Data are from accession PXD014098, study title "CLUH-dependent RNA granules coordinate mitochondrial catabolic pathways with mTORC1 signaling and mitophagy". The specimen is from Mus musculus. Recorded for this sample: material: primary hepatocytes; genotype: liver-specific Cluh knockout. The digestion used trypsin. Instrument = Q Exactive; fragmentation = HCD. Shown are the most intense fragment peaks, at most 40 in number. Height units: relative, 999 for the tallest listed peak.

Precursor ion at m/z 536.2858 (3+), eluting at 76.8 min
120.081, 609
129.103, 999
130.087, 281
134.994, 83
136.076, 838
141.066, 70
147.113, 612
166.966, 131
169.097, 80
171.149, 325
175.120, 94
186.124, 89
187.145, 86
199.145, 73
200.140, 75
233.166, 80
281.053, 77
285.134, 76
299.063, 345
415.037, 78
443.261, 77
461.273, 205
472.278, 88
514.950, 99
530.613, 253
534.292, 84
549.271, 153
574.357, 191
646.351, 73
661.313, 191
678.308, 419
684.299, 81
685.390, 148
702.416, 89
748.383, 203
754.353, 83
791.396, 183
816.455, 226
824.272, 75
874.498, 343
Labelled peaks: [(120.081, "imm(F)"), (129.103, "y1-H2O+"), (130.087, "y1-NH3+"), (147.113, "y1+"), (169.097, "b2-NH3+"), (186.124, "b2+"), (443.261, "y4-H2O+"), (461.273, "y4+"), (530.613, "precursor-NH3+++"), (549.271, "b5+"), (574.357, "y5+"), (678.308, "b6+"), (685.390, "y6-NH3+"), (702.416, "y6+"), (791.396, "b7+"), (816.455, "y7+")]
Putative IDs:
1. KGTDFQ(+0.98)LNQLEGKK (98%)
Calculated monoisotopic mass: 1605.8362 Da
Mass error: -0.4 ppm
Explained intensity: 55%
Bonds covered: 8 of 13
Stretches of unproven order: K1-G2, T3-F5, E11-K13